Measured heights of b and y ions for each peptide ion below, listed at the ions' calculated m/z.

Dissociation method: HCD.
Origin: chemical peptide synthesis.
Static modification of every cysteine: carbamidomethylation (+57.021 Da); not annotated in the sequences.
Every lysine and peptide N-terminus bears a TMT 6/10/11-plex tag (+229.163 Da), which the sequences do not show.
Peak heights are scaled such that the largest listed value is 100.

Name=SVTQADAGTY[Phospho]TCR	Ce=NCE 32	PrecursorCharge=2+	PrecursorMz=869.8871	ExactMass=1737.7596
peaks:
175.119(21) (y1); 317.202(38) (b1); 335.150(9) (y2);
416.271(39) (b2); 436.197(5) (y3); 517.318(22) (b3);
645.377(26) (b4); 679.227(4) (y4); 716.414(17) (b5);
831.441(100) (b6); 837.296(16) (y6); 902.478(17) (b7);
908.333(96) (y7); 959.500(8) (b8); 1023.360(11) (y8);
1060.547(6) (b9); 1094.397(14) (y9); 1222.456(2) (y10);
1303.577(4) (b10); 1323.504(15) (y11); 1422.572(6) (y12);
1564.655(6) (b12)

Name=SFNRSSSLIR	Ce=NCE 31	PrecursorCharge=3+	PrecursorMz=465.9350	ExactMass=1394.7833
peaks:
175.119(92) (y1); 244.663(1) (y4^2+); 288.203(8) (y2);
317.202(13) (b1); 367.711(29) (b4^2+); 401.287(9) (y3);
409.746(3) (y7^2+); 411.227(4) (b5^2+); 454.743(4) (b6^2+);
464.271(23) (b2); 466.767(14) (y8^2+); 488.319(23) (y4);
498.259(35) (b7^2+); 540.301(12) (y9^2+); 554.801(100) (b8^2+);
575.351(31) (y5); 578.314(14) (b3); 611.343(61) (b9^2+);
662.383(42) (y6); 995.511(3) (b7); 1108.595(8) (b8)

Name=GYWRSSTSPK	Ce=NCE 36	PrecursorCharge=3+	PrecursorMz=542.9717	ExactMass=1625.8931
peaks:
237.168(27) (y2^2+); 280.684(5) (y3^2+); 287.192(8) (b1);
376.276(42) (y1); 396.721(31) (b4^2+); 440.237(6) (b5^2+);
450.255(27) (b2); 473.328(100) (y2); 483.753(6) (b6^2+);
496.290(3) (y7^2+); 534.277(8) (b7^2+); 560.361(31) (y3);
577.793(13) (b8^2+); 589.330(5) (y8^2+); 626.320(4) (b9^2+);
661.408(14) (y4); 670.862(6) (y9^2+); 748.440(15) (y5);
792.435(2) (b4); 835.472(23) (y6); 1067.547(2) (b7);
1154.579(3) (b8)

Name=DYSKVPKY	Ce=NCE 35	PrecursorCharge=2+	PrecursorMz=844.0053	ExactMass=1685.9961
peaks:
345.197(27) (b1); 476.779(6) (b4^2+); 508.260(8) (b2);
526.313(12) (b5^2+); 539.339(5) (y2); 546.863(6) (y5^2+);
590.379(12) (y6^2+); 595.292(7) (b3); 636.392(100) (y3);
671.910(60) (y7^2+); 735.460(17) (y4); 753.468(25) (b7^2+);
952.550(44) (b4); 1051.619(41) (b5); 1092.718(3) (y5);
1179.750(4) (y6); 1342.813(5) (y7)

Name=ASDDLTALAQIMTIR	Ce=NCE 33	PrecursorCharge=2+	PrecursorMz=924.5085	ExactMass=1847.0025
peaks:
175.119(38) (y1); 288.203(8) (y2); 301.207(37) (b1);
388.239(14) (b2); 389.251(8) (y3); 503.266(81) (b3);
520.291(14) (y4); 618.293(100) (b4); 633.375(5) (y5);
731.377(20) (b5); 761.434(8) (y6); 832.425(34) (b6);
903.462(45) (b7); 945.555(17) (y8); 1087.583(21) (b9);
1117.640(22) (y10); 1215.642(20) (b10); 1230.724(65) (y11);
1328.726(13) (b11); 1345.751(47) (y12); 1459.766(6) (b12);
1460.778(11) (y13); 1547.810(21) (y14)

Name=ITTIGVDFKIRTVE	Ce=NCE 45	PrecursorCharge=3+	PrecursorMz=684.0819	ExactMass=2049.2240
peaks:
148.060(19) (y1); 247.129(6) (y2); 343.254(89) (b1);
444.302(48) (b2); 504.278(17) (y4); 545.350(100) (b3);
561.348(65) (y7^2+); 617.362(13) (y5); 618.861(6) (y8^2+);
658.434(29) (b4); 715.455(66) (b5); 717.442(22) (b9^2+);
753.448(5) (y11^2+); 773.984(7) (b10^2+); 803.972(7) (y12^2+);
814.524(13) (b6); 854.496(9) (y13^2+); 929.551(29) (b7);
974.620(6) (y6); 1076.619(6) (b8); 1121.688(18) (y7);
1236.715(8) (y8); 1392.805(15) (y10)

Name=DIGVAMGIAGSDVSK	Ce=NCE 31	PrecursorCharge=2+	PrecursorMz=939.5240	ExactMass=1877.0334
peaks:
345.197(76) (b1); 376.276(76) (y1); 458.281(80) (b2);
463.308(47) (y2); 515.303(50) (b3); 562.376(94) (y3);
614.371(100) (b4); 677.403(17) (y4); 685.408(84) (b5);
764.435(15) (y5); 816.449(59) (b6); 821.457(53) (y6);
873.470(47) (b7); 892.494(76) (y7); 986.554(48) (b8);
1005.578(15) (y8); 1057.591(29) (b9); 1062.599(61) (y9);
1114.613(7) (b10); 1193.640(27) (y10); 1264.677(45) (y11);
1316.672(21) (b12); 1363.745(10) (y12); 1420.767(15) (y13);
1533.851(7) (y14)

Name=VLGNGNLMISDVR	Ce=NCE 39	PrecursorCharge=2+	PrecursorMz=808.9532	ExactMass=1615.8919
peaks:
175.119(20) (y1); 274.187(100) (y2); 329.239(29) (b1);
389.214(2) (y3); 442.323(13) (b2); 476.246(2) (y4);
499.344(5) (b3); 589.330(1) (y5); 613.387(5) (b4);
670.409(3) (b5); 720.371(2) (y6); 784.451(13) (b6);
833.455(1) (y7); 897.536(9) (b7); 1004.519(2) (y9);
1028.576(6) (b8); 1118.562(1) (y10); 1141.660(2) (b9);
1175.584(5) (y11); 1288.668(7) (y12); 1343.719(5) (b11);
1442.787(2) (b12)

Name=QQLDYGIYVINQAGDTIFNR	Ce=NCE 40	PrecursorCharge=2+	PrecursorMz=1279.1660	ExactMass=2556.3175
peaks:
175.119(27) (y1); 289.162(7) (y2); 358.229(62) (b1);
436.230(9) (y3); 486.287(61) (b2); 549.314(8) (y4);
599.371(18) (b3); 650.362(88) (y5); 714.398(100) (b4);
765.389(4) (y6); 822.410(7) (y7); 877.462(21) (b5);
893.448(11) (y8); 934.483(59) (b6); 1021.506(6) (y9);
1047.567(41) (b7); 1135.549(16) (y10); 1210.631(34) (b8);
1248.633(15) (y11); 1309.699(19) (b9); 1347.702(9) (y12);
1422.783(6) (b10); 1510.765(17) (y13); 1536.826(4) (b11);
1623.849(5) (y14); 1680.870(13) (y15); 1843.934(19) (y16);
1958.961(4) (y17)